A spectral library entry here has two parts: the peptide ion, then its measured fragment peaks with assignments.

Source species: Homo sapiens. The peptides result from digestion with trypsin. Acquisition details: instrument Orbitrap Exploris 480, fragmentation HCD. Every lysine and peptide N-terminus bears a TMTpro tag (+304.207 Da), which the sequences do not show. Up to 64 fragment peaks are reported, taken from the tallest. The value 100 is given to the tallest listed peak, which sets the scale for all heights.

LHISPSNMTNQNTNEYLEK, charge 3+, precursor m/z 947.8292
110.0714 22 imm(H)
115.0868 8
136.0761 15 imm(Y)
157.0975 8 internal SP-CO
169.1337 25
175.1190 16
185.0920 14 internal SP
216.0983 18 internal TN
226.0829 11 internal NE-H2O
226.1186 60
226.6618 8
226.6697 12
230.1704 26
244.0933 8 internal NE
278.1829 13 b2 2+
281.1250 9 internal PSN-H2O
295.9128 7
299.1352 16 internal PSN
305.2146 34 cleaved tag
323.2249 8
359.5634 8
378.2404 25 b4 2+
388.2880 21
390.3046 9 a1
404.2826 13
418.2986 50 b1
419.2573 7
426.2832 12
430.1755 8 internal PSNM
451.3202 52 y1
470.2820 10 b6 2+
518.2961 12 b7-H2O 2+
527.3047 19 b7 2+
527.3625 13 a2
539.3306 25
548.3738 10
555.3566 100 b2
562.3525 14 y2-H2O
580.3622 55 y2
587.8575 28
592.8263 17 b8 2+
617.2477 10
634.3439 15 b9-H2O 2+
640.4470 17 a3
657.9054 13
668.4413 54 b3
671.9014 55
693.4431 36 y3
700.3776 9
736.9196 8
737.4194 46
737.4697 11 b4-H2O
755.4728 58 b4
849.9752 15
851.5574 32
856.5101 26 y4
1053.6041 10 b7
1077.6561 38
1139.6857 8
1184.6553 9
1267.6788 9 b9-H2O
1342.8047 12
2386.6877 8
2468.8721 14
Assignment confidence: 99%

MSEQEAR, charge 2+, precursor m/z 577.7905
110.0712 18
111.9022 4
112.0870 19 imm(R-NH3)
114.0663 9
115.0867 15
116.0707 17
136.0619 4
157.1085 5 y1-H2O
158.0925 34 y1-NH3
159.0762 4
175.1189 100 y1
180.0943 5
187.1077 4
189.0871 4
217.0818 10
229.1295 22 y2-NH3
230.1702 12
232.1771 5
233.1808 7
240.0977 12
241.0820 9
246.1561 80 y2
258.1085 18
292.4073 4
305.2148 12 cleaved tag
328.1955 5
329.1469 4 internal QEA
330.1118 4
345.1409 7 internal SEQ
408.2597 7 a1
415.2611 4
436.2541 23 b1
468.2199 7
474.1822 7 internal SEQE
503.2566 28 y4
505.2770 5 b2-H2O
507.2927 8
523.2868 12 b2
531.2703 5
546.7917 4
560.3372 5
562.3162 4
624.3352 6 a3
632.3011 4 y5
652.3306 21 b3
719.3305 9 y6
780.3883 13 b4
881.4291 4
907.3935 5
909.4352 5 b5
925.4105 5
932.4438 10
935.4542 7
937.4614 7
976.4210 15
980.4292 13
982.4383 18
993.4419 37
994.4420 60
997.4523 44
999.4613 56
1000.4600 77
1023.4404 5
1025.4508 4
Assignment confidence: 99%

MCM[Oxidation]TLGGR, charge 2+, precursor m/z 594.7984
110.0714 76
112.0507 6
112.0870 18 imm(R-NH3)
115.0522 6
115.0868 16
116.0708 15
120.0689 7
120.0810 13
136.0757 25
145.0761 6
146.9393 7
155.0818 9
155.1625 21
157.1630 13
157.1694 17
158.0926 30 y1-NH3
175.1191 100 y1
212.1031 9
226.6687 6
230.1702 23
232.1410 6 y2
232.1770 6
233.1806 11
268.9423 13
272.1720 10
282.9217 54
285.0103 5
305.2145 38 cleaved tag
306.1599 10
323.2249 25
342.0832 16
362.2366 6
388.2886 8
398.1668 6
402.2464 7 y4
418.2981 7
436.2560 7 b1
451.3206 15
486.2667 6 y5-NH3
518.7773 8
525.2951 6
542.2872 8
560.3118 8
562.7988 31 precursor-CH4SO 2+
603.3791 7
610.8341 7
622.2990 7 b3-CH4SO
632.3683 5
723.3487 8 b4-CH4SO
733.3489 10
801.4427 6
812.4020 6
813.4048 8
832.4146 8
940.4313 8
942.4400 13
963.4514 19
964.4521 35
966.4610 17
967.4603 21
969.4700 28
1028.5686 7
1030.5715 6
1034.5823 10
Assignment confidence: 85%
Runners-up: M[Oxidation]CMTLGGR (confidence 10%)

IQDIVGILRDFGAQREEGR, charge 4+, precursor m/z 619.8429
110.0714 30
112.0871 28 imm(R-NH3)
115.0866 13
120.0808 100 imm(F)
136.0761 19
143.1176 18
150.0995 11
151.0959 13
158.0924 17 y1-NH3
175.1191 53 y1
183.1494 14
195.6555 23
199.1078 14
227.1028 26
230.1706 38
232.1405 53 y2
243.1341 12
244.0929 19 internal QD
305.2144 67 cleaved tag
323.2252 12
357.1770 15 internal QDI
361.1842 19 y3
388.2883 23
390.3038 17 a1
418.2985 39 b1
451.3201 34
461.3027 17
489.3365 11
490.2247 13 y4
525.2595 55 y9 2+
538.3489 13
546.3581 23 b2
588.4023 12
590.3839 21
606.3326 19
661.3830 80 b3
687.3552 12
689.4516 12
696.3545 12
708.8516 18 y12-NH3 2+
723.3888 12
772.4087 29
773.0788 21
773.7502 24
793.9050 26 y14-NH3 2+
794.4074 59
821.9391 14
830.9430 14
843.4394 26 y15-NH3 2+
851.9492 11 y15 2+
868.8579 12
899.9800 17 y16-NH3 2+
907.5204 26
908.9927 20
1000.0210 14
1009.0248 16
1013.0274 13
1021.5258 32 y18-NH3 2+
1032.4884 13 y9-NH3
1712.8982 15
2384.4905 18
2384.8540 20
2385.7986 16
2469.0679 28
Assignment confidence: 99%

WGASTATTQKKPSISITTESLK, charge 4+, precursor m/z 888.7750
110.0715 30
112.0508 20
115.0867 8
120.0810 19
136.0759 27
155.0820 7
159.0919 12 imm(W)
175.1192 24
176.1600 8
179.1699 11
212.1035 7
226.6705 9
230.1704 100
232.1771 14
233.1805 39
248.1940 9
304.2124 9
305.2147 80 cleaved tag
323.2259 15
388.2879 38
433.2751 7
451.3205 98 y1
463.2988 19 a1
491.2943 35 b1
538.3523 12
548.3154 14 b2
548.3719 20
564.4050 28 y2
619.3506 25 b3
650.0441 8
651.4362 55 y3
704.3920 9
706.3870 15 b4
753.1113 12 b13 3+
775.4282 20
780.4773 16 y4
781.8099 10
791.1356 8
807.4350 16 b5
820.9663 9 b10 2+
857.4997 10 b16 3+
878.4716 18 b6
881.5281 27 y5
958.5553 11
982.5722 40 y6
1095.6644 12 y7
1131.3209 11
1132.9910 16
1148.6448 9
1182.6938 19 y8
1208.6125 9 b9
1236.5886 9
1320.7280 8
1325.7522 10
1479.8608 36 y11
1486.8251 9
1554.8440 8
1612.9191 9
1620.4296 15
1621.9248 14
2115.8760 7
2387.1792 10
2469.0317 9
2914.8828 9
Assignment confidence: 99%